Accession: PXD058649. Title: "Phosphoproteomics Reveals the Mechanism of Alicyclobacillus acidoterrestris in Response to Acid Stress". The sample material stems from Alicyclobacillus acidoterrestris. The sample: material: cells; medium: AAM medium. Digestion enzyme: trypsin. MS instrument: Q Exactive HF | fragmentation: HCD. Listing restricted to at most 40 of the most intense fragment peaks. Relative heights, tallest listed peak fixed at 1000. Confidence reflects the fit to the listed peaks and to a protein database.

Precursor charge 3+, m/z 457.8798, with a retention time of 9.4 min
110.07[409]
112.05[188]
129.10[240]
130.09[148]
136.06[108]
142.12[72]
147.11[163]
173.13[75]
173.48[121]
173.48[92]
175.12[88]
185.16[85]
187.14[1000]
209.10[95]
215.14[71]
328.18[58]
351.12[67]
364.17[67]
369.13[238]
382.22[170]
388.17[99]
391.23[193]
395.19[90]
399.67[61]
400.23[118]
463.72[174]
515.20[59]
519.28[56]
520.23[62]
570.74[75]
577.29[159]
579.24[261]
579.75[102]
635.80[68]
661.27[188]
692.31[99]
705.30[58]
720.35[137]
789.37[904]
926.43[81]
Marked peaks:
147.11	y1
577.29	y4
692.31	y5
789.37	y6
395.19	y6++
926.43	y7
463.72	y7++
579.24	y9++
635.80	y10++
215.14	b2
129.10	y1-H2O
130.09	y1-NH3
400.23	y3-NH3
570.74	y9-NH3++
187.14	a2
209.10	AH internal
369.13	C[Carbamidomethyl]AH internal
110.07	imm. H
Sequence: TIC[Carbamidomethyl]AHPDC[Carbamidomethyl]NRK
Chance of being right: 99%
Modifications: carbamidomethylation on C3 and carbamidomethylation on C8; Elemental formula: C54H90N20O18S2; Monoisotopic mass: 1370.6183 Da; Precursor mass error: -0.6 ppm; Backbone bonds with an ion: 7 of 10; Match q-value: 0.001; From protein: Thymidine kinase (tdk, T0CAI2); Protein positions: 139-149; Precursor neutral mass: 1370.618 Da